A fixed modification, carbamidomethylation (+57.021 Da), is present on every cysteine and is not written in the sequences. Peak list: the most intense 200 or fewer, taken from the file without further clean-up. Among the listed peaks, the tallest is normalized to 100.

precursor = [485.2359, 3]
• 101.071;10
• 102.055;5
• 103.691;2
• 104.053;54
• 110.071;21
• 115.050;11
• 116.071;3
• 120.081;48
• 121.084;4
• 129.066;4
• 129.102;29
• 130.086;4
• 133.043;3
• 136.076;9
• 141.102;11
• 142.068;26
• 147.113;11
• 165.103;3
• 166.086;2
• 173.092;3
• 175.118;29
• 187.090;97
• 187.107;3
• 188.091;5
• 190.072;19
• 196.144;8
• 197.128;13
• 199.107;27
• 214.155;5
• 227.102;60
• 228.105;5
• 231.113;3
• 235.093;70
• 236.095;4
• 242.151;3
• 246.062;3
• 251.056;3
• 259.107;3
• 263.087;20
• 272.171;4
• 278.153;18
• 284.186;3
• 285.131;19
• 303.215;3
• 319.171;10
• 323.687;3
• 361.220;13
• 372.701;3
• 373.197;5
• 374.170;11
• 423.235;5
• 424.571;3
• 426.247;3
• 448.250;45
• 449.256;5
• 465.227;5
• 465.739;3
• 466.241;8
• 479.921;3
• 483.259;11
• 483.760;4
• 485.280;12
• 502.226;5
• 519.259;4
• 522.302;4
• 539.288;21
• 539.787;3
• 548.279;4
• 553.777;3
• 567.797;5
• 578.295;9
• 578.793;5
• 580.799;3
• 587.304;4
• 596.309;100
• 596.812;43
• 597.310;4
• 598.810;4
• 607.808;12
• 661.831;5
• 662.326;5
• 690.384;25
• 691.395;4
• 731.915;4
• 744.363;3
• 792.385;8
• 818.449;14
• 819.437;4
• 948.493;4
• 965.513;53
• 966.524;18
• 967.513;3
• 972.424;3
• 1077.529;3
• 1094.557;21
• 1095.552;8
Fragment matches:
101.071: Q immonium
102.055: E immonium
104.053: M immonium
120.081: F immonium
121.084: F immonium isotope
175.118: y1+
187.107: SV internal
199.107: PE-CO internal
227.102: PE internal
228.105: PE internal isotope
235.093: a2+
236.095: a2+ isotope
263.087: b2+
361.220: y3+
374.170: PEF internal
448.250: y4+
449.256: y4+ isotope
483.259: y7++
483.760: y7++ isotope
502.226: PEFQ internal
587.304: y9-H2O++
596.309: y9++
596.812: y9++ isotope
597.310: y9++ 2nd isotope
661.831: y10++
662.326: y10++ isotope
690.384: y5+
744.363: PEFQK[GG] internal
818.449: y6+
948.493: y7-NH3+
965.513: y7+
966.524: y7+ isotope
1077.529: y8-NH3+
1094.557: y8+
1095.552: y8+ isotope
Call: MMPEFQK[GG]SSVR (0.99)
Modifications: a diglycine remnant of ubiquitin on K7 | Formula: C61H100N18O19S2 | Precursor mass error: +0.4 ppm | Bonds covered: 9 of 10 | Protein: Cytosolic 5'-nucleotidase 3A (Nt5c3a, Q9D020) | Protein positions: 46-56 | Precursor neutral mass: 1452.686 Da | Residues whose order the peaks leave open: S9-V10

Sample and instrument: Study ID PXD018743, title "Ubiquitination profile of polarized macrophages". The sample originates from Mus musculus. Recorded for this sample: material: macrophages; treatment: lipopolysaccharide; extract: K-ε-GG ubiquitin remnant peptide enrichment. The peptides come from proteins digested with trypsin. Acquired on Q Exactive with HCD.